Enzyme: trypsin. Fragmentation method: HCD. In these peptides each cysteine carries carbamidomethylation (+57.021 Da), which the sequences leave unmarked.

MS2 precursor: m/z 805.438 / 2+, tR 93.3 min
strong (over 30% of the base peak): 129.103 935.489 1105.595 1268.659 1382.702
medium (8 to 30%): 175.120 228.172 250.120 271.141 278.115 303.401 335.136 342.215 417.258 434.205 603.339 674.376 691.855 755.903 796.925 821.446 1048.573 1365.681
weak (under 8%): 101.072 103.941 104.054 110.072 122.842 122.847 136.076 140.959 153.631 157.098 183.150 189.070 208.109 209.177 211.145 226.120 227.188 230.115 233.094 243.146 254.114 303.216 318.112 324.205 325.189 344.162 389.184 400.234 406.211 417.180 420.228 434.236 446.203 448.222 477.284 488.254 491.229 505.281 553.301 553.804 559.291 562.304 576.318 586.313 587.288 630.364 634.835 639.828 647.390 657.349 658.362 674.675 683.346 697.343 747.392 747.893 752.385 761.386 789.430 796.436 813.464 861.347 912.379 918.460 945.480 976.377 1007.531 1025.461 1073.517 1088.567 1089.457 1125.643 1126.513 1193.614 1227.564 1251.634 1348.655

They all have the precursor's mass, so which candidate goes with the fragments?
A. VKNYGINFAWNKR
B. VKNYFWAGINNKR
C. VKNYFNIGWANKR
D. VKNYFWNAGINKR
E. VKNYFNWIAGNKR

A, VKNYGINFAWNKR.

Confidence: very high
Assigned peaks:
* 136.076 = imm Y
* 175.120 = y1
* 211.145 = b2-NH3
* 228.172 = b2
* 243.146 = int(KN)
* 250.120 = int(NY-CO)
* 278.115 = int(NY)
* 303.216 = y2
* 324.205 = b3-H2O
* 325.189 = b3-NH3
* 335.136 = int(NYG)
* 342.215 = b3
* 400.234 = y3-NH3
* 406.211 = int(KNY)
* 417.258 = y3
* 448.222 = int(NYGI)
* 477.284 = a4
* 488.254 = b4-NH3
* 505.281 = b4
* 553.301 = y9(2+)
* 553.804 = y9(2+) 13C
* 562.304 = b5
* 586.313 = y4-NH3
* 603.339 = y4
* 634.835 = y10(2+)
* 657.349 = y5-NH3
* 658.362 = b6-NH3
* 674.376 = y5
* 683.346 = y11-NH3(2+)
* 691.855 = y11(2+)
* 747.392 = y12-NH3(2+)
* 747.893 = y12-NH3(2+) 13C
* 755.903 = y12(2+)
* 789.430 = b7
* 796.436 = precursor-H2O(2+)
* 796.925 = precursor-NH3(2+)
* 821.446 = y6
* 918.460 = y7-NH3
* 935.489 = y7
* 1007.531 = b9
* 1048.573 = y8
* 1088.567 = y9-NH3
* 1105.595 = y9
* 1193.614 = b10
* 1251.634 = y10-NH3
* 1268.659 = y10
* 1365.681 = y11-NH3
* 1382.702 = y11
Probable co-eluting peptide: MGETTIDMM(+15.99)YGGMR (2+), giving b2 189.070, b3 318.112, y7 861.347, y8 976.377, y9 1089.457